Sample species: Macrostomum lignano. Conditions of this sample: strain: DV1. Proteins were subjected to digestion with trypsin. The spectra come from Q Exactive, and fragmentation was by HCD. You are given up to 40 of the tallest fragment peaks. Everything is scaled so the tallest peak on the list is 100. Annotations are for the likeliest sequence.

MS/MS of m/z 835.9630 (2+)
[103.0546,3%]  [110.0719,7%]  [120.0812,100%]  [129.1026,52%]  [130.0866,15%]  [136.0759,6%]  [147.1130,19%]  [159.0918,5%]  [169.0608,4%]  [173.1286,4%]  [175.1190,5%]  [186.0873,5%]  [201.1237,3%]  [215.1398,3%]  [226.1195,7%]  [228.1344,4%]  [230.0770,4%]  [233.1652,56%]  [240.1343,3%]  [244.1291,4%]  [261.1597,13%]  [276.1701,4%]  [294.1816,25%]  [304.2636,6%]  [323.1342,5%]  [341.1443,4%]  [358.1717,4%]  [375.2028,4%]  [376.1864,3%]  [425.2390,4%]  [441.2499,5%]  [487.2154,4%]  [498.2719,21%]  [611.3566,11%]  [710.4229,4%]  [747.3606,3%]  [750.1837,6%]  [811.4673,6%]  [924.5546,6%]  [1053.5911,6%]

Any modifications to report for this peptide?
None to report.

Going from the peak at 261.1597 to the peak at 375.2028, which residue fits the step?
The two peaks differ by 114.0431; this matches asparagine (N), residue mass 114.0429.

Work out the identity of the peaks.
147.1130: y(1) +K, 294.1816: y(2) +F, 441.2499: y(3) +F, 498.2719: y(4) +G, 611.3566: y(5) +I, 710.4229: y(6) +V, 811.4673: y(7) +T, 924.5546: y(8) +I, 1053.5911: y(9) +E, 261.1597: b(2) +FI, 375.2028: b(3) +N, 747.3606: b(6) +DKE, 129.1026: y(1)-H2O, 130.0866: y(1)-NH3, 276.1701: y(2)-H2O, 233.1652: a(2), 173.1286: int TV-CO, 201.1237: int TV, 215.1398: int IT, 228.1344: int IN, 230.0770: int ND, 244.1291: int DK, 358.1717: int NDK, 487.2154: int NDKE, 120.0812: immonium F

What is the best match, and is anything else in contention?
FINDKEITVIGFFK, 0.99

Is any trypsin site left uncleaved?
missed=1; after K5.